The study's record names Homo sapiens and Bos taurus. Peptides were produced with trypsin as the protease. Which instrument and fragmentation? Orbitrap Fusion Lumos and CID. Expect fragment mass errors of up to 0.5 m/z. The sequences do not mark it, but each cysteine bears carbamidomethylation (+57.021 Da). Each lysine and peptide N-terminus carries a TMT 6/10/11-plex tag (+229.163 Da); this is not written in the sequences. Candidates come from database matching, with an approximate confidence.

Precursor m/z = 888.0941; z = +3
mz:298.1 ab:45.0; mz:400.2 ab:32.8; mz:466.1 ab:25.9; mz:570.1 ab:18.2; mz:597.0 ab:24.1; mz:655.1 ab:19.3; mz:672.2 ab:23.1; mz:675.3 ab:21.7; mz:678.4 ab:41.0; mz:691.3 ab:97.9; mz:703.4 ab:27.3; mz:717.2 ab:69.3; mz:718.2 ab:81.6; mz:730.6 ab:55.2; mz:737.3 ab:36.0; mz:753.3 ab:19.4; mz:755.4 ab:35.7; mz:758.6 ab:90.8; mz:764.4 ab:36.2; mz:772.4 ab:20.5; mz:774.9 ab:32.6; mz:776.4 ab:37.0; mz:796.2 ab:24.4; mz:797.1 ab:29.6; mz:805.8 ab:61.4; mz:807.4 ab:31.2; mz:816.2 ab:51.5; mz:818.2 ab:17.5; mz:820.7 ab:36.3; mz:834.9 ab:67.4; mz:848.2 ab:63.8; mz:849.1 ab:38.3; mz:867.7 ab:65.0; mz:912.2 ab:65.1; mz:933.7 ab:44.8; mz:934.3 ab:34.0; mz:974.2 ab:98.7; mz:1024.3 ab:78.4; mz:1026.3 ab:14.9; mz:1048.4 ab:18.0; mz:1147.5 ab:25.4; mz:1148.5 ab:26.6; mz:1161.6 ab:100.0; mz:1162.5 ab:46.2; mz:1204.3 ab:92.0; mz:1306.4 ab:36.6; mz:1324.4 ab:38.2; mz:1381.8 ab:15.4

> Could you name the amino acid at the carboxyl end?
Arginine, R.

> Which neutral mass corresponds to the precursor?
Take the m/z, subtract 1.00728, multiply what remains by 3, and you get 2661.260 Da.

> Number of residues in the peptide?
It contains 22 residues.

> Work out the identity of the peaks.
298.1 = y(5)^2, 796.2 = y(7), 1024.3 = y(9), 1161.6 = y(10), 758.6 = y(13)^2, 816.2 = y(14)^2, 400.2 = b(2), 570.1 = b(4), 717.2 = b(5), 848.2 = b(6), 1147.5 = b(9), 1204.3 = b(10), 933.7 = b(15)^2, 849.1 = b(6)+i, 1162.5 = y(10)+i

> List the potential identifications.
#1 LGGIFMPSDGHCHLDSNGLYSR | 99%

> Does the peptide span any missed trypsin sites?
Missed sites: 0.

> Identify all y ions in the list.
y5, y7, y9, y10, y13 and y14.

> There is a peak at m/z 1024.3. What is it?
Assignment for m/z 1024.3: y(9), i.e. the last 9 residues (LDSNGLYSR), charge 1+.